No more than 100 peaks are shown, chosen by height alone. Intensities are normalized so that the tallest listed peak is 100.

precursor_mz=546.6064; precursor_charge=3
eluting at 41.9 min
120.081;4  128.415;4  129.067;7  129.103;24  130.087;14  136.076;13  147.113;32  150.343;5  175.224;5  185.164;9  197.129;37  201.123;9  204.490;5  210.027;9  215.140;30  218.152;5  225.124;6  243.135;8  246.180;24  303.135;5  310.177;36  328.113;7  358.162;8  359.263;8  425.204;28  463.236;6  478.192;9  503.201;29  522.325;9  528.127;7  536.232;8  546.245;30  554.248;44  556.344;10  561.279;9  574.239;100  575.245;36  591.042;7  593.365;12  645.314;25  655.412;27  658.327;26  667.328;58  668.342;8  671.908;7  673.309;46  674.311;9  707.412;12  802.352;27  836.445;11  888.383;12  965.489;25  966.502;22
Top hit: REC(+57.02)GAVEENAYIVK (prob. 90%)
Modified residues: carbamidomethylation on C3 | Calculated monoisotopic mass: 1636.7879 Da | Error: +5.8 ppm | Intensity explained: 52% | Precursor neutral mass: 1636.797 Da | Order not fixed by the main ion series: R1-G4
Explained peaks: 574.24 -> b5 | 673.31 -> b6 | 575.25 -> b5+i | 147.11 -> y1 | 546.25 -> a5 | 503.20 -> b4 | 802.35 -> b7 | 645.31 -> a6 | 965.49 -> y8 | 246.18 -> y2 | 129.10 -> y1-H2O | 130.09 -> y1-NH3 | 136.08 -> immonium Y | 707.41 -> y6 | 593.37 -> y5 | 836.45 -> y7 | 674.31 -> b6+i | 522.33 -> y4 | 478.19 -> int. ENAY | 359.26 -> y3 | 358.16 -> int. VEE | 129.07 -> int. GA

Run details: Recorded for this sample: organism: Helicobacter pylori. The proteins were cleaved with trypsin.